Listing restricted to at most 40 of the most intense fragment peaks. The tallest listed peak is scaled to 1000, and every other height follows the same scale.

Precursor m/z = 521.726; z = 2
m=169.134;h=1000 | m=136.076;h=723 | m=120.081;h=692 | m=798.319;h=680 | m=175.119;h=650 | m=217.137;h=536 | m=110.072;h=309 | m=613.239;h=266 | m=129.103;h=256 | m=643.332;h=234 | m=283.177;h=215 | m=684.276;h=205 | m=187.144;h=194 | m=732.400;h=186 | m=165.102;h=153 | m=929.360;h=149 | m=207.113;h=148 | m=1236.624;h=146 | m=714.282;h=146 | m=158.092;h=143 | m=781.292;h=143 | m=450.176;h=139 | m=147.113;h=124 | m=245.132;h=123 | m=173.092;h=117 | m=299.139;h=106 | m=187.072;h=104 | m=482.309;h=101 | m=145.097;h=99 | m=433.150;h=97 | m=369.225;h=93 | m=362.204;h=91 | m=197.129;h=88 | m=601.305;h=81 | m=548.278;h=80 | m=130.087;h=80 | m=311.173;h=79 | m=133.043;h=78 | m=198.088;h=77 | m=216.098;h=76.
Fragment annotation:
ion	m/z
y1 +R	175.119
y3 +C[+57.0215]D	450.176
y4 +Y	613.239
y5 +A	684.276
y6 +N	798.319
y7 +M	929.360
b2 +LM	245.132
y1-17	158.092
y3-17	433.150
y6-17	781.292
a2	217.137
C(cam) immonium	133.043
Y immonium	136.076
Suggested sequence: LMNAYC[+57.0215]DR, probability 99%
Modifications: carbamidomethylation on C6
Molecular formula: C42H67N13O14S2
Intensity explained: 44%
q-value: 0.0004
Precursor neutral mass: 1041.437 Da
Order not fixed by the main ion series: C6-D7

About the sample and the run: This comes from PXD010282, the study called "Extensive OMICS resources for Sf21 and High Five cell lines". Organisms in this study: Spodoptera frugiperda and Trichoplusia ni. Experimental condition: strain: Sf21; material: cells; extract: tryptic peptides, high pH reversed-phase prefractionated; method: MaxQuant Andromeda peak list, HCD FTMS. Digestion of the proteins employed trypsin. Fragment m/z values are singly charged equivalents where a charge could be assigned, and as recorded otherwise.